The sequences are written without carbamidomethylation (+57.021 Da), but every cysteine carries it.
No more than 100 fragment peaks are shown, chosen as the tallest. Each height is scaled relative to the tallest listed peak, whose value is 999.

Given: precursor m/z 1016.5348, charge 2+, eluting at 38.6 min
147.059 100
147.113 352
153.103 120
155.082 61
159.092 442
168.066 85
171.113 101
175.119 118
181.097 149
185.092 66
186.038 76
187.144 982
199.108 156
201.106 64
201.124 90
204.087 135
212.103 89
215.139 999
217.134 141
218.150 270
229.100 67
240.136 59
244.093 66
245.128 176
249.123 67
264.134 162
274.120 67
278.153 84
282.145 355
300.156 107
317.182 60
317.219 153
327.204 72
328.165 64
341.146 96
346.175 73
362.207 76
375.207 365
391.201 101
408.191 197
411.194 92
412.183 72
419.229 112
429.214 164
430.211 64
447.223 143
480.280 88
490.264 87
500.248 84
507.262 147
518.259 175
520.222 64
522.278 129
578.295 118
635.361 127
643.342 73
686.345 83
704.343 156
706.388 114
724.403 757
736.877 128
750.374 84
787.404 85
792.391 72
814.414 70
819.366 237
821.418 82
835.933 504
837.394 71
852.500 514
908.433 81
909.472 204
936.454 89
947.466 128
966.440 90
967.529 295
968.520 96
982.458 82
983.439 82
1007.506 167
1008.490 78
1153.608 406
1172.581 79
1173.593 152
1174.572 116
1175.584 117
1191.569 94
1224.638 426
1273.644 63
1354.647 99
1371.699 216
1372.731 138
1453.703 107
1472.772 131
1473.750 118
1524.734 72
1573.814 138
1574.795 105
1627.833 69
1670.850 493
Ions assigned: 147.11 = y1; 159.09 = immonium W; 171.11 = internal VA; 181.10 = internal PT-H2O; 187.14 = a2; 199.11 = internal PT; 201.12 = y2-NH3; 215.14 = b2; 217.13 = internal FP-CO; 218.15 = y2; 245.13 = internal FP; 249.12 = internal TF; 282.15 = internal PTT-H2O; 300.16 = internal PTT; 317.22 = y3; 328.17 = internal FPT-H2O; 346.18 = internal FPT; 362.21 = b3; 408.19 = internal PFY; 430.21 = internal WDK; 447.22 = internal FPTT; 480.28 = y4; 507.26 = internal PFYV; 518.26 = internal PTTFA; 520.22 = internal FAWD; 578.30 = internal PFYVA; 643.34 = b6-H2O; 686.35 = y11^2; 704.34 = internal PTTFAW; 724.40 = y6; 736.88 = y12^2; 787.40 = y13^2; 835.93 = y14^2; 852.50 = y7; 909.47 = y15^2; 967.53 = y8; 1153.61 = y9; 1224.64 = y10; 1371.70 = y11; 1472.77 = y12; 1573.81 = y13; 1670.85 = y14
Sequence: TLFPTTFAWDKPFYVAK
Confidence in the match: 99%
Other possibilities: none
PTMs: none; Monoisotopic mass: 2031.0506 Da; Error: +2.2 ppm; Explained intensity: 64%; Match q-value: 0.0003; Protein: fumarate reductase (NADH) (M513_05825, A0A085NAE4); Protein positions: 416-432; Species: Trichuris suis; Residues whose order the peaks leave open: T1-L2, P12-F13

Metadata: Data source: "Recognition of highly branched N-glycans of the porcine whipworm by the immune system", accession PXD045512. Taxonomy: Trichuris suis. Proteolysis: trypsin. Spectrometer: Q Exactive.